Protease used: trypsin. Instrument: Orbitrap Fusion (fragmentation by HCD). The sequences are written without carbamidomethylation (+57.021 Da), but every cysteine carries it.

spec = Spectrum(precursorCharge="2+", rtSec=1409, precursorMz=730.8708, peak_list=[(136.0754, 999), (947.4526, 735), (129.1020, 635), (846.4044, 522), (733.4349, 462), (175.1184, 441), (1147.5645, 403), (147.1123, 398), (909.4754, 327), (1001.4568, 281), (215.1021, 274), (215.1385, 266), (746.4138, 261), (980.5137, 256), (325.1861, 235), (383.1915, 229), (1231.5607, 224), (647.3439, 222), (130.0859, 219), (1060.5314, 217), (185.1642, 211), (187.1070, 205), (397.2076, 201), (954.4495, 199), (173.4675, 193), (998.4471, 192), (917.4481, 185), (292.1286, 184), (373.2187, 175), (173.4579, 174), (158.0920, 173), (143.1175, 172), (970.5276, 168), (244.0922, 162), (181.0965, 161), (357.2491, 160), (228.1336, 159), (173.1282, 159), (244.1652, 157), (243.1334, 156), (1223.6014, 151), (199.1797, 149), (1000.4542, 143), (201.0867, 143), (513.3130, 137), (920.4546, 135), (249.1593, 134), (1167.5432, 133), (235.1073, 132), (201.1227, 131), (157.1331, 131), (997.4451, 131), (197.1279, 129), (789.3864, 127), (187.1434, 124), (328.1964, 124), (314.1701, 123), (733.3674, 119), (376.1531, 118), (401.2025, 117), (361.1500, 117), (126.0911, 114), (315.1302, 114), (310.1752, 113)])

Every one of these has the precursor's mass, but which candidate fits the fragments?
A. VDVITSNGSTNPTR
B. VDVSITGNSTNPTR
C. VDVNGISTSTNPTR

B, i.e. VDVSITGNSTNPTR.

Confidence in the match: confident, 99%
Fragment annotation:
- y1-NH3, 158.0920
- y1, 175.1184
- a2, 187.1070
- b2, 215.1021
- b3, 314.1701
- y3, 373.2187
- b4-H2O, 383.1915
- b4, 401.2025
- y7, 789.3864
- y8, 846.4044
- y9, 947.4526
- y10, 1060.5314
- y11, 1147.5645